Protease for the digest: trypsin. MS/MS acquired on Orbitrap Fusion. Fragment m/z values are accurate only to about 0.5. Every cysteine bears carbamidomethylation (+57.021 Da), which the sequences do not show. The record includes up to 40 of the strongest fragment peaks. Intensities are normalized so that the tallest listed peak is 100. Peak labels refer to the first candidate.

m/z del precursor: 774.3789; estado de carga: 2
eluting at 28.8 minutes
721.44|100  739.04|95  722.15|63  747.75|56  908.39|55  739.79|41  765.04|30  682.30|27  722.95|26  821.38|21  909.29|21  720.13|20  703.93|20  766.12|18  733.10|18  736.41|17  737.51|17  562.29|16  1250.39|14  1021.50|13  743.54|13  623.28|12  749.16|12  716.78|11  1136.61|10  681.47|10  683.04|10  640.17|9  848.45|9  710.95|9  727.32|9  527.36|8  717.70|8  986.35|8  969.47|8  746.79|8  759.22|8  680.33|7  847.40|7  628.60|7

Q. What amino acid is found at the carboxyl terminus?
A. R (arginine).

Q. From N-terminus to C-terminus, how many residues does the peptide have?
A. 14 amino acid residues.

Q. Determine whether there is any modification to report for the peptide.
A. No.

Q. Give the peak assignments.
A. 562.29 y5, 722.15 y6 +C, 821.38 y7 +V, 908.39 y8 +S, 1021.50 y9 +L, 1136.61 y10 +D, 682.30 y12++ +IN, 739.04 y13++ +L, 527.36 b5, 727.32 b7 +LS, 623.28 b6-NH3, 969.47 b9-NH3, 722.95 y6 isotope, 909.29 y8 isotope

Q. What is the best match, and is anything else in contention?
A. ALINDLSVCSGQDR
Certainty: very high

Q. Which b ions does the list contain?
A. b5 and b7.